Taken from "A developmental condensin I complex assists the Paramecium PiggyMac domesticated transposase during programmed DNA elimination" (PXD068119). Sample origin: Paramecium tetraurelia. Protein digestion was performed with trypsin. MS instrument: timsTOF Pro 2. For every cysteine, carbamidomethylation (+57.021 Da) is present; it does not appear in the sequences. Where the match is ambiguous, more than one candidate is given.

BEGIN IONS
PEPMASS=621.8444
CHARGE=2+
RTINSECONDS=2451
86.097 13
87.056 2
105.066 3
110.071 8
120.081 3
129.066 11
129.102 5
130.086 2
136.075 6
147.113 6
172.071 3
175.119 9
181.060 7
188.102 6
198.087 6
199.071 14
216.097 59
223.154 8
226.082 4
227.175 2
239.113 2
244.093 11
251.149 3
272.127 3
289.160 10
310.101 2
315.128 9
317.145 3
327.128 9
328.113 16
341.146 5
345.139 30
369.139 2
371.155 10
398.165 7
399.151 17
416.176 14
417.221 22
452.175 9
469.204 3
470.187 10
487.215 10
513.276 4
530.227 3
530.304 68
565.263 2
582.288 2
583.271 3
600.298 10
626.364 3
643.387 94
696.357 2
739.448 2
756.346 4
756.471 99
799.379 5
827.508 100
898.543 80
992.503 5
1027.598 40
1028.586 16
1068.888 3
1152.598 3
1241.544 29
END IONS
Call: TNEAALIIQNR (firm)
Modifications: none | Formula: C52H91N17O18 | Bond coverage: 9 of 10 | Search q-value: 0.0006 | Neutral mass: 1241.674 Da | Order not fixed by the main ion series: T1-N2
Peak annotations: 86.097 (imm. L/I), 87.056 (imm. N), 175.119 (y1), 188.102 (a2), 198.087 (b2-H2O), 199.071 (b2-NH3), 216.097 (b2), 226.082 (internal NE-H2O), 227.175 (internal LI), 244.093 (internal NE), 289.160 (y2), 315.128 (internal NEA), 317.145 (a3), 327.128 (b3-H2O), 328.113 (b3-NH3), 345.139 (b3), 398.165 (b4-H2O), 399.151 (b4-NH3), 416.176 (b4), 417.221 (y3), 469.204 (b5-H2O), 470.187 (b5-NH3), 487.215 (b5), 513.276 (y4-NH3), 530.304 (y4), 582.288 (b6-H2O), 583.271 (b6-NH3), 600.298 (b6), 626.364 (y5-NH3), 643.387 (y5), 696.357 (b7-NH3), 739.448 (y6-NH3), 756.471 (y6), 827.508 (y7), 898.543 (y8)